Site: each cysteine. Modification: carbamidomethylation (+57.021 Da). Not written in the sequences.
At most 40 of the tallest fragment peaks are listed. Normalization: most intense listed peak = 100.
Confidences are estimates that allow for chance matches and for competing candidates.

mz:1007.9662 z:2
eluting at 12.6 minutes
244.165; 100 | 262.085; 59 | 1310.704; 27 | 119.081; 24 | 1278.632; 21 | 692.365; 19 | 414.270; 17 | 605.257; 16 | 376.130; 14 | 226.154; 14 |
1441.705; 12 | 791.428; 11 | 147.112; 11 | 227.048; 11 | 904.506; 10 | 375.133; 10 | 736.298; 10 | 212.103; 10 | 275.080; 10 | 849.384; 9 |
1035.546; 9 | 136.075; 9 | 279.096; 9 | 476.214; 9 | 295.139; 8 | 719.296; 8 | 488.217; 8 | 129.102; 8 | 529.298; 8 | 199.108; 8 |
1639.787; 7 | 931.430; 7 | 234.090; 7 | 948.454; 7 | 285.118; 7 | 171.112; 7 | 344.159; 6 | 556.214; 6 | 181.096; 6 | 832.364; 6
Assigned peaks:
mz,ion
147.112,y1
244.165,y2
414.270,y4
529.298,y5
692.365,y6
791.428,y7
904.506,y8
1035.546,y9
1278.632,y11
1441.705,y12
1639.787,y14
262.085,b2
376.130,b3
129.102,y1-H2O
226.154,y2-H2O
948.454,y16-H2O++
556.214,b5-H2O
719.296,b6-H2O
234.090,a2
171.112,GI internal
181.096,PT-H2O internal
199.108,PT internal
212.103,NP internal
275.080,CN internal
279.096,YD internal
375.133,NEM internal
476.214,NPTY internal
488.217,NEML internal
605.257,PTYNE internal
736.298,PTYNEM internal
136.075,Imm-Y
Candidate: TCNPTYNEMLVYDGIPK (99%)
Chemical formula: C88H135N21O29S2
Cleavages seen: 12 of 16
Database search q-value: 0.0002
Order not fixed by the main ion series: T1-C2, P4-T5, N7-E8, G14-I15

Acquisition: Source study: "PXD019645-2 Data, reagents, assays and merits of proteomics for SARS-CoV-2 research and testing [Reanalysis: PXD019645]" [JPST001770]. Digestion was done with trypsin. These spectra were measured on Orbitrap Fusion Lumos.